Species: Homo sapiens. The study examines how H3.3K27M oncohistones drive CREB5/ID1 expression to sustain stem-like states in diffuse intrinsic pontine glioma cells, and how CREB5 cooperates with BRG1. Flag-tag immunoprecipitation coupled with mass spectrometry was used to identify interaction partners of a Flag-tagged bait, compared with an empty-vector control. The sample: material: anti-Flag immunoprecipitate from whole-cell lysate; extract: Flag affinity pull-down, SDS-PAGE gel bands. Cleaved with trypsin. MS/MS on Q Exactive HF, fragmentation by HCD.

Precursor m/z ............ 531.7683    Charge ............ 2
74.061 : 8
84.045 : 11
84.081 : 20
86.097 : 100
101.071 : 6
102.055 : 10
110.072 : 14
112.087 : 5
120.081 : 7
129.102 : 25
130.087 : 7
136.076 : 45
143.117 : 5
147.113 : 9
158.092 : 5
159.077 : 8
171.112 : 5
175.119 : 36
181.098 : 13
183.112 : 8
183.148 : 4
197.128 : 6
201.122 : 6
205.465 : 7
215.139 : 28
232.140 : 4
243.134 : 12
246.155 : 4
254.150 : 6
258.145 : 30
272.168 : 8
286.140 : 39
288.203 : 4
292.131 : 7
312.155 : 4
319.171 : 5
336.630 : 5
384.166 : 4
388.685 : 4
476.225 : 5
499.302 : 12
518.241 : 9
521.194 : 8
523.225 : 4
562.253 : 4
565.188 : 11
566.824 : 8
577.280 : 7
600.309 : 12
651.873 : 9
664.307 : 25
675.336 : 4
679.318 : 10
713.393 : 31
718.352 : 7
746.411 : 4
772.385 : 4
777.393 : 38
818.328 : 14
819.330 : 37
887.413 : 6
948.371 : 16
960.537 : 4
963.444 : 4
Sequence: VE[+57.0215]LSTGM[+15.9949]PR (fair) / [+57.0215]-VELSTGM[+15.9949]PR (speculative)
The fragments leave the site open.
Taxon: Homo sapiens
Observed mass: 1061.522 Da
Identified fragments (best match): 86.097 (L/I immonium), 286.140 (b2), 777.393 (y7), 175.119 (y1), 713.393 (y7-CH4SO), 258.145 (a2), 664.307 (y6), 600.309 (y6-CH4SO), 74.061 (T immonium), 272.168 (y2), 577.280 (y5), 476.225 (y4), 158.092 (y1-NH3), 112.087 (R-NH3 immonium), 963.444 (y8)